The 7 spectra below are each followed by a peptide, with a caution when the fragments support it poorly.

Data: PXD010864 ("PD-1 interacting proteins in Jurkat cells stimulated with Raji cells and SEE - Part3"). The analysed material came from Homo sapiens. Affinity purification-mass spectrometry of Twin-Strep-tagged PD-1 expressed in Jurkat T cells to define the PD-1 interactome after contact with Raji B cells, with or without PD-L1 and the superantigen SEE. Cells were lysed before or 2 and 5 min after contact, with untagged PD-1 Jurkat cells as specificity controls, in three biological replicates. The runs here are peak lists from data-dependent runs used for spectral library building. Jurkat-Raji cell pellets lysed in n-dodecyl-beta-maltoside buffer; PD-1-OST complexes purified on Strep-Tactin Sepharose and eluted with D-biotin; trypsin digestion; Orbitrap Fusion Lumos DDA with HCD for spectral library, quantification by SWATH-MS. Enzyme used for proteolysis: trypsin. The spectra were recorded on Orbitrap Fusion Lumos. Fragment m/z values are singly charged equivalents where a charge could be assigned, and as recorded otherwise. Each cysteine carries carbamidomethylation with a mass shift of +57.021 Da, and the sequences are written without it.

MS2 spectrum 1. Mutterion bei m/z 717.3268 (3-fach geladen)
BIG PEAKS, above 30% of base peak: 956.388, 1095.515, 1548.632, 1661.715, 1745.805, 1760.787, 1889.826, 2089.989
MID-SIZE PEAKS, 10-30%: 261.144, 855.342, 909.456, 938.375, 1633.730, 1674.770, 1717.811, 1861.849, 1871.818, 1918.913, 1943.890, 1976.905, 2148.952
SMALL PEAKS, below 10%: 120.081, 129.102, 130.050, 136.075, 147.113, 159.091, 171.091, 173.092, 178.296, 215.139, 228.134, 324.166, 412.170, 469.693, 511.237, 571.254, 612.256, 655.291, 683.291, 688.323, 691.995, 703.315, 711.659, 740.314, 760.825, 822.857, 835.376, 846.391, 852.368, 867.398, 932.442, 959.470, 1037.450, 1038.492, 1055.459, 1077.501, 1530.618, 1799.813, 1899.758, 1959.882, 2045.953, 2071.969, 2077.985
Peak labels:
mz,ion
261.144,y2
1038.492,y9
1095.515,y10
655.291,y18+++
324.166,b3
612.256,b5
683.291,b6
740.314,b7
855.342,b8
956.388,b9
1055.459,b10
1548.632,b15
1661.715,b16
1760.787,b17
1889.826,b18
130.050,y1-H2O
1077.501,y10-H2O
938.375,b9-H2O
469.693,b9-H2O++
1037.450,b10-H2O
1530.618,b15-H2O
822.857,b16-NH3++
1871.818,b18-H2O
1633.730,a16
Peptide call: SVHCQAGDTVGEGDLLVELE, carrying a sodium ion in place of a proton (+21.982 Da) at an undetermined site
ID confidence: fairly high

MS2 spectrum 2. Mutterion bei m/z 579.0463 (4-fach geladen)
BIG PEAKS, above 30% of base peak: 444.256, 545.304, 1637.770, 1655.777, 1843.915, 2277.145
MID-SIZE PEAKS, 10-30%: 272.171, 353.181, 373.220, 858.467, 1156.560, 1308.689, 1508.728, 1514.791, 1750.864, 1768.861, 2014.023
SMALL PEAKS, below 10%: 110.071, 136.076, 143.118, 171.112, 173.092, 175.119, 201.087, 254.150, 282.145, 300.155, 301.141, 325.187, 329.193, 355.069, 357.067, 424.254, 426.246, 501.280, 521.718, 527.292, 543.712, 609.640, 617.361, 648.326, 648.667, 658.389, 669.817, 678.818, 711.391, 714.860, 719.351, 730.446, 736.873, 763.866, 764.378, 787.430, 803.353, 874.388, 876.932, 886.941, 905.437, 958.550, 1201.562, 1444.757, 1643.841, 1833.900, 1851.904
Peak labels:
mz,ion
175.119,y1
272.171,y2
373.220,y3
444.256,y4
545.304,y5
658.389,y6
787.430,y7
858.467,y8
1308.689,y12
711.391,y13++
1643.841,y15
886.941,y16++
1843.915,y17
648.326,y18+++
2014.023,y19
300.155,b3
678.818,b13++
1655.777,b16
1768.861,b17
426.246,y4-H2O
527.292,y5-H2O
282.145,b3-H2O
353.181,b4-H2O
803.353,b8-H2O
874.388,b9-H2O
1201.562,b12-H2O
669.817,b13-H2O++
719.351,b14-H2O++
1508.728,b15-H2O
1637.770,b16-H2O
1750.864,b17-H2O
1851.904,b18-H2O
143.118,GL-CO internal
171.112,GL internal
173.092,TA internal
201.087,AE internal
110.071,H immonium
Peptide call: EGLAVAEEALVDHVAELTATPR with a sodium ion in place of a proton (+21.982 Da); the site is not settled
ID confidence: fairly high

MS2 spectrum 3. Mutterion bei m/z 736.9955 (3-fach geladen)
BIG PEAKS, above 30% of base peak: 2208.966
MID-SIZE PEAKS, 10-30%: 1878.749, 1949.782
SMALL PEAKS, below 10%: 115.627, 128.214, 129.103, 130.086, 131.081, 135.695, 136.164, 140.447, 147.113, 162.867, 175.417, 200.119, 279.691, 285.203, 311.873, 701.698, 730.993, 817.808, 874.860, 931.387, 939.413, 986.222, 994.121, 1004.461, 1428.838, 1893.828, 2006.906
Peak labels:
mz,ion
147.113,y1
1893.828,y15
2006.906,y16
1878.749,b15
1949.782,b16
129.103,y1-H2O
130.086,y1-NH3
730.993,precursor-H2O+++
2208.966,precursor
Peptide call: SDLEMQYETLQEELMALK with a calcium ion in place of two protons (+37.947 Da) (unlocalised)
ID confidence: low

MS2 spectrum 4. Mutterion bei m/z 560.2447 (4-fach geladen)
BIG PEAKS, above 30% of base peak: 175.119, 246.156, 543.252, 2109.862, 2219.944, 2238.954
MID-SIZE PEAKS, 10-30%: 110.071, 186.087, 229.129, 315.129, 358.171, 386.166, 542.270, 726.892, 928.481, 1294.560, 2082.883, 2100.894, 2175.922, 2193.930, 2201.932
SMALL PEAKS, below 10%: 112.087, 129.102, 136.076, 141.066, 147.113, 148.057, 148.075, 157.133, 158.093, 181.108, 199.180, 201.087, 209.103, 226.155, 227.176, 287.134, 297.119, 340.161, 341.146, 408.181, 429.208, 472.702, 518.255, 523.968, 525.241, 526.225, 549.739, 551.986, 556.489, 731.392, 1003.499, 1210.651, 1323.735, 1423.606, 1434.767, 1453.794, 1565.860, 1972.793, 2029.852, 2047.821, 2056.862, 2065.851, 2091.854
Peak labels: no assignments
Peptide call: unidentified

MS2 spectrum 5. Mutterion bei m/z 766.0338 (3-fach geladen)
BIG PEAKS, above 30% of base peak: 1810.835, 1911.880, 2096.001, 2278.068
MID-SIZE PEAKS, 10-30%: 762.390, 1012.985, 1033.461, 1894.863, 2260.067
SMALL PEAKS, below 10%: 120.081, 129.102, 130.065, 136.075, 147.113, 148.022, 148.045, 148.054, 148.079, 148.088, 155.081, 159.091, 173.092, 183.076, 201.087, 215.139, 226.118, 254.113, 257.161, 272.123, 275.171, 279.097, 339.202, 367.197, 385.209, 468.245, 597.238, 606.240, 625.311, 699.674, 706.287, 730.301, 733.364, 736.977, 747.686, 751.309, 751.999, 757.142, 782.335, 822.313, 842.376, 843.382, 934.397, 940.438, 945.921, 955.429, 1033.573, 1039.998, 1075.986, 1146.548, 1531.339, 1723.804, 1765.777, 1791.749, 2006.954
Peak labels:
mz,ion
147.113,y1
275.171,y2
733.364,y13++
1723.804,y15
1810.835,y16
1911.880,y17
1012.985,y18++
2096.001,y19
201.087,b2
272.123,b3
385.209,b4
129.102,y1-H2O
257.161,y2-H2O
1894.863,y17-NH3
2006.954,y18-H2O
1039.998,y19-NH3++
183.076,b2-H2O
254.113,b3-H2O
367.197,b4-H2O
468.245,b5-H2O
1791.749,b17-H2O
173.092,a2
215.139,LT internal
Peptide call: EAALTSEEVGADLEQVEVLQK and a calcium ion in place of two protons (+37.947 Da), position not fixed by the fragments
ID confidence: low

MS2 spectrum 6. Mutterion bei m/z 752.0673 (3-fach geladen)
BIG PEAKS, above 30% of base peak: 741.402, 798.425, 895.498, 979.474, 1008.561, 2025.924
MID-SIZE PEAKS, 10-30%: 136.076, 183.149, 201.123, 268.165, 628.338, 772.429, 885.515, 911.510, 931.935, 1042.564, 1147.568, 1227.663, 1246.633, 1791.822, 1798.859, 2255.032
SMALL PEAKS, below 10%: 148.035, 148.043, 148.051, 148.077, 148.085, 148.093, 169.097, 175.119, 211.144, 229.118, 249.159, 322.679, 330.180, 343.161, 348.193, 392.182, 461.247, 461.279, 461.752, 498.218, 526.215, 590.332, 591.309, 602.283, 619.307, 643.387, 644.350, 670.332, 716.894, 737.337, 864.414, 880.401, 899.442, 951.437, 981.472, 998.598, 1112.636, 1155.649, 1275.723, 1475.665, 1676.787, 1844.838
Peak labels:
mz,ion
175.119,y1
644.350,y6
322.679,y6++
741.402,y7
798.425,y8
911.510,y9
1008.561,y10
1275.723,y13
343.161,b4
880.401,b9
979.474,b10
1147.568,b12
1246.633,b13
268.165,VPA internal
526.215,PSPT[Formyl]D internal
Peptide call: ASPSPT[Formyl]DPVVPAVPIGPPPAGFR
ID confidence: very low

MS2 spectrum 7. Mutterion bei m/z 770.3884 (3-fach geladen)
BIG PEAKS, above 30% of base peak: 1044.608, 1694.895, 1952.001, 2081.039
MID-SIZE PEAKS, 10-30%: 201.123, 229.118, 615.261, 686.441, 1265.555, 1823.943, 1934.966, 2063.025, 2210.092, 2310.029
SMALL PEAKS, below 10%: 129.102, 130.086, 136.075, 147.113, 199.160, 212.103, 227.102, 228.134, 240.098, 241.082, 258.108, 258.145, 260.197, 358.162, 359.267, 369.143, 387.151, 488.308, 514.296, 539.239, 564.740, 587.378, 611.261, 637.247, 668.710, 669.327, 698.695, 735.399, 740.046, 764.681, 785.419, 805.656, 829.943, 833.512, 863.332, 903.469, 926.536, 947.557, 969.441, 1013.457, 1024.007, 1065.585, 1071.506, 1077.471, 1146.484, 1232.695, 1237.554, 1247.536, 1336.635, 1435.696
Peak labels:
mz,ion
147.113,y1
260.197,y2
359.267,y3
488.308,y4
587.378,y5
686.441,y6
833.512,y7
947.557,y8
1044.608,y9
1232.695,y11
1694.895,y15
1823.943,y16
1952.001,y17
2081.039,y18
2210.092,y19
229.118,b2
358.162,b3
615.261,b5
863.332,b7
1077.471,b9
1265.555,b11
129.102,y1-H2O
130.086,y1-NH3
514.296,y9-NH3++
903.469,y16-H2O++
1934.966,y17-NH3
2063.025,y18-H2O
1146.484,b10-H2O
1247.536,b11-H2O
201.123,a2
1237.554,a11
212.103,PN internal
227.102,EP internal
240.098,EQ-H2O internal
258.108,EQ internal
369.143,EEQ-H2O internal
387.151,EEQ internal
Peptide call: VEEQEPELTSTPNFVVEVIK, carrying a sodium ion in place of a proton (+21.982 Da) at an undetermined site
ID confidence: fairly high